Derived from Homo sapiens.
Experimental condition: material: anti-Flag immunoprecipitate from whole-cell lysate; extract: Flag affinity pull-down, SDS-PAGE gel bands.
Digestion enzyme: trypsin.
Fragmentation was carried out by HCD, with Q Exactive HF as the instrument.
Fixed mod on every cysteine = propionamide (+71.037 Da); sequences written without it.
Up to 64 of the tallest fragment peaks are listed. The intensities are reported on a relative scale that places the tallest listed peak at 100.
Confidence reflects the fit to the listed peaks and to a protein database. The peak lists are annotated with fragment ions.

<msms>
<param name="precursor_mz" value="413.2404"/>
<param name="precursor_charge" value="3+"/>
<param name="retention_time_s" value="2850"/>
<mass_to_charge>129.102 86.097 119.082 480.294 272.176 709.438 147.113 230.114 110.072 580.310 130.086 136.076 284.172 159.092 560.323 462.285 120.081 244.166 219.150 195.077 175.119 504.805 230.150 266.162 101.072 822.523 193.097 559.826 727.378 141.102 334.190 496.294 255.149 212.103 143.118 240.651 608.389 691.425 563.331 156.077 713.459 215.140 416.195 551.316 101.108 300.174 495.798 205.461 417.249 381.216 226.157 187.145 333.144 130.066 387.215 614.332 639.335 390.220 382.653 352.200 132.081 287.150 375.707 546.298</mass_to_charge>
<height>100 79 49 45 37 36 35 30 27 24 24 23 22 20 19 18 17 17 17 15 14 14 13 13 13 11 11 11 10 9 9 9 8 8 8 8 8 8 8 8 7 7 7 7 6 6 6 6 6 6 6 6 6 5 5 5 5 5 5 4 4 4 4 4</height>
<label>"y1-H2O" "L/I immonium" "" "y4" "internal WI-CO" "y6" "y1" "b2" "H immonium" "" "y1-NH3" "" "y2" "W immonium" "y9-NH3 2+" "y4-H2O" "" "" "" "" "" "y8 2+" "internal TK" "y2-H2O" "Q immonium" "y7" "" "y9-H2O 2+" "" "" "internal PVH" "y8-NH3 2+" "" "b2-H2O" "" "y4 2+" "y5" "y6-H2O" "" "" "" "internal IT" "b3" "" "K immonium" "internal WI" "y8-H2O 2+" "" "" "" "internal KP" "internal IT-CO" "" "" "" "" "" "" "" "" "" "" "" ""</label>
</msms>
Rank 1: TQWITKPVHK
Confidence in the match: confident
PTMs: none; Monoisotopic mass: 1236.6979 Da; Mass error: +1.2 ppm; Intensity explained: 67%; Bonds covered: 7 of 9; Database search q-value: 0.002; From protein: Large ribosomal subunit protein eL15 (RPL15, P61313); Species: Homo sapiens; Cleavage: one end was not made by the enzyme; Order not fixed by the main ion series: T1-Q2, P7-V8